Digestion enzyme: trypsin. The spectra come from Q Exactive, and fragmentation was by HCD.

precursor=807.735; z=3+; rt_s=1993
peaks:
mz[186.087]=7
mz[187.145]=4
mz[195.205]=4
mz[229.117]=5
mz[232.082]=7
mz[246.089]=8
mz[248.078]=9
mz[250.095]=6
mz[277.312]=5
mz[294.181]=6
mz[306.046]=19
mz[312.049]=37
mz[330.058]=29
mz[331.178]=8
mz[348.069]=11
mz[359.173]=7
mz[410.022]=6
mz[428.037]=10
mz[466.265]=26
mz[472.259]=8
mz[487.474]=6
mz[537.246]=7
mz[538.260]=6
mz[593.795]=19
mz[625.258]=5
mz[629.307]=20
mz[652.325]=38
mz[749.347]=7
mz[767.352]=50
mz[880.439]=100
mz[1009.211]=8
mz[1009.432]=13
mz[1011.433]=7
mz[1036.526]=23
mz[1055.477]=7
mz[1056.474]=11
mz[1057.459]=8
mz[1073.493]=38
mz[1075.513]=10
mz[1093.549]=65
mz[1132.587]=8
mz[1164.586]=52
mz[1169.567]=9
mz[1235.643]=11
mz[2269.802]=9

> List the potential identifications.
GMGLLDEATANLAAGGVLDGETAFK
Confidence: 99%

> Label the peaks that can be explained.
186.087 -> internal AN, 229.117 -> internal LD, 246.089 -> b3, 294.181 -> y2, 331.178 -> a4, 359.173 -> b4, 466.265 -> y4, 472.259 -> b5, 652.325 -> y6, 749.347 -> y7-H2O, 767.352 -> y7, 880.439 -> y8, 1036.526 -> y10, 1055.477 -> b11-H2O, 1056.474 -> b11-NH3, 1073.493 -> b11, 1093.549 -> y11, 1164.586 -> y12

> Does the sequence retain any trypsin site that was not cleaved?
No.